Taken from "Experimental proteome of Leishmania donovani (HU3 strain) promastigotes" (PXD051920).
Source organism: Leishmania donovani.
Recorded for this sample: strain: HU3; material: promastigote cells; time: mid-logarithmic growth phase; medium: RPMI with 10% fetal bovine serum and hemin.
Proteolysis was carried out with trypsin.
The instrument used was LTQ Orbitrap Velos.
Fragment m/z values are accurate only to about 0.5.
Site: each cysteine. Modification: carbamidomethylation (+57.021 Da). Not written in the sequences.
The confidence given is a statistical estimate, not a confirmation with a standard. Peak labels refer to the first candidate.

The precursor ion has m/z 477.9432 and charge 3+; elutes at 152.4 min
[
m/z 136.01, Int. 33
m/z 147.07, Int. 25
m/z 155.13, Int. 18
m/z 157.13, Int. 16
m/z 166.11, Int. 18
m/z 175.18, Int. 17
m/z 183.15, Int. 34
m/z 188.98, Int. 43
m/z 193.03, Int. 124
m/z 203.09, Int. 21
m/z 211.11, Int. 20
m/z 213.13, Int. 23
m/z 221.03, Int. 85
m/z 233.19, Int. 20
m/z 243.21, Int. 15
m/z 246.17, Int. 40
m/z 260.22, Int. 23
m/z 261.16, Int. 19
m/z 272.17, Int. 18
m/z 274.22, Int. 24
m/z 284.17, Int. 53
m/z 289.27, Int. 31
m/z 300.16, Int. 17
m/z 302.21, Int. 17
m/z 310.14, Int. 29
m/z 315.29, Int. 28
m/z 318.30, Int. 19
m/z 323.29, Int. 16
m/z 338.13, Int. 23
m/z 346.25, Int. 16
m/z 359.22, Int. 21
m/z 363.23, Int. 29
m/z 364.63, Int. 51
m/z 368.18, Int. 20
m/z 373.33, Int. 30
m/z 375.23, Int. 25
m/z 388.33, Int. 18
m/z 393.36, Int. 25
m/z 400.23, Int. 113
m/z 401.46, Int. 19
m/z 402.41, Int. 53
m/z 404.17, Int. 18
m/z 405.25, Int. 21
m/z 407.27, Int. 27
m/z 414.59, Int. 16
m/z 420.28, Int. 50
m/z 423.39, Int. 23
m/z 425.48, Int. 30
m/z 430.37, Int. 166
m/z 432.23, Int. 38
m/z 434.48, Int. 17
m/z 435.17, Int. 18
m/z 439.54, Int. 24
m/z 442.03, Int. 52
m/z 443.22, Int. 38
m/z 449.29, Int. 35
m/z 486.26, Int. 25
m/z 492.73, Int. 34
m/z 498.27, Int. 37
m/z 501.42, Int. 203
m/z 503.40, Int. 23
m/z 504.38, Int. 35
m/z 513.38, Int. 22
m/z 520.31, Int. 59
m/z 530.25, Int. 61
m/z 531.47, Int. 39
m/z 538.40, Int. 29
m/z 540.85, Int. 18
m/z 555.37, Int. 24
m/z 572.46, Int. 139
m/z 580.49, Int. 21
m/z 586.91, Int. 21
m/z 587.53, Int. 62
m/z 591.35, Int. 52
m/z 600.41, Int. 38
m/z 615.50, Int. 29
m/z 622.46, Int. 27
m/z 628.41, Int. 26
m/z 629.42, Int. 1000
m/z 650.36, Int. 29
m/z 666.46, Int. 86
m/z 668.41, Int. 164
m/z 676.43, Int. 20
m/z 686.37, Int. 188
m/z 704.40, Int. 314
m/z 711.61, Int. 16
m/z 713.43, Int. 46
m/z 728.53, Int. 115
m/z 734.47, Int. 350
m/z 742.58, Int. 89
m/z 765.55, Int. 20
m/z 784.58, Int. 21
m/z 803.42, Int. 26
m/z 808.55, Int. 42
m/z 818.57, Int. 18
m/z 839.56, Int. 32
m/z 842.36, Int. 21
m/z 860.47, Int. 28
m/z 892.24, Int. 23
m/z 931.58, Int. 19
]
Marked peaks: y1 +K = 147.07, y2 +I = 260.22, y3 +I = 373.33, y4 +G = 430.37, y5 +A = 501.42, y6 +A = 572.46, y7 +G = 629.42, y7 2+ = 315.29, y8 +V = 728.53, y13 2+ = 622.46, b5 = 504.38, b6 +S = 591.35, b7 +L = 704.40, b8 +V = 803.42, b9 +G = 860.47, y6-NH3 = 555.37, b3-H2O = 284.17, b5-H2O = 486.26, b7-H2O = 686.37, a3 = 274.22
Proposed sequence: STLSDSLVGAAGIIK
Certainty: confident
Precursor error: +6.8 ppm
Share of listed intensity explained: 45%
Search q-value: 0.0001
Precursor neutral mass: 1430.808 Da
Residues the ladder does not order: S1-T2, L3-D5